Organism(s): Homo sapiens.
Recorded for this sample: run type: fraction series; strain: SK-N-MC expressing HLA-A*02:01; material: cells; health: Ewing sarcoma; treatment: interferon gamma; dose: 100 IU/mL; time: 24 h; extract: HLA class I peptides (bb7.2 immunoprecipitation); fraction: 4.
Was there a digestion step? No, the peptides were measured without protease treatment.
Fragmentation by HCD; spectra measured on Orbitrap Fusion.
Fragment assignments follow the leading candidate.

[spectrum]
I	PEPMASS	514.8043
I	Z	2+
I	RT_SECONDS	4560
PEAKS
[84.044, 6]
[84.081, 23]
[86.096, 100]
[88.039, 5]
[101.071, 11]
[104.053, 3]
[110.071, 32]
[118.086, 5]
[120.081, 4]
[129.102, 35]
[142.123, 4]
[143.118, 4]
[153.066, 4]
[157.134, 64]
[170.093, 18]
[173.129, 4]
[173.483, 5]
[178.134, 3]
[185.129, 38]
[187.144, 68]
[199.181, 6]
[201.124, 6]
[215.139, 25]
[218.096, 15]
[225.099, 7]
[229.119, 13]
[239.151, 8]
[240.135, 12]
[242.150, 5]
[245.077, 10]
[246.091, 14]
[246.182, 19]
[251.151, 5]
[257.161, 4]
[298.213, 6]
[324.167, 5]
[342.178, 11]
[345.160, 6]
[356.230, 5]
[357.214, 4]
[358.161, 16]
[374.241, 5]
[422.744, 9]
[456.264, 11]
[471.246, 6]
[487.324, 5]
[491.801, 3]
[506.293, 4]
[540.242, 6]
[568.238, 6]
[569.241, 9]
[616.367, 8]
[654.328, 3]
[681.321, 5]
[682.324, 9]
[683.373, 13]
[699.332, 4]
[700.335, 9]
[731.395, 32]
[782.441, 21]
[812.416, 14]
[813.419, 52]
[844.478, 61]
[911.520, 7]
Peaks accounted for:
- 118.09: y1 +V
- 246.18: y2 +K
- 374.24: y3 +Q
- 487.32: y4 +L
- 616.37: y5 +E
- 731.40: y6 +D
- 844.48: y7 +L
- 422.74: y7^2
- 185.13: b2 +AL
- 298.21: b3 +L
- 911.52: b8
- 456.26: b8^2
- 356.23: y3-H2O
- 357.21: y3-NH3
- 157.13: a2
- 506.29: prec-NH3^2
- 201.12: internal LD-CO
- 229.12: internal LD
- 242.15: internal LQ
- 245.08: internal DE
- 257.16: internal QK
- 358.16: internal LDE
- 471.25: internal LLDE
- 84.04: E-H2O immonium
- 84.08: K-NH3 immonium
- 86.10: L/I immonium
- 88.04: D immonium
- 101.07: Q immonium
Shortlist: {"ALLDELQKV": "very high, 99%"}
Elemental formula: C46H81N11O15; Calculated monoisotopic mass: 1027.5914 Da; Mass error: +2.6 ppm; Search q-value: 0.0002; Protein: WD repeat-containing protein 81 (WDR81, Q562E7); Protein positions: 1471-1479; Species: Homo sapiens; Neutral mass: 1027.594 Da; Residues the ladder does not order: A1-L2
Likely also present: NMVDIIHSV (2+), giving b2 246.09, y3 342.18, b3 345.16, y6 683.37, y7 782.44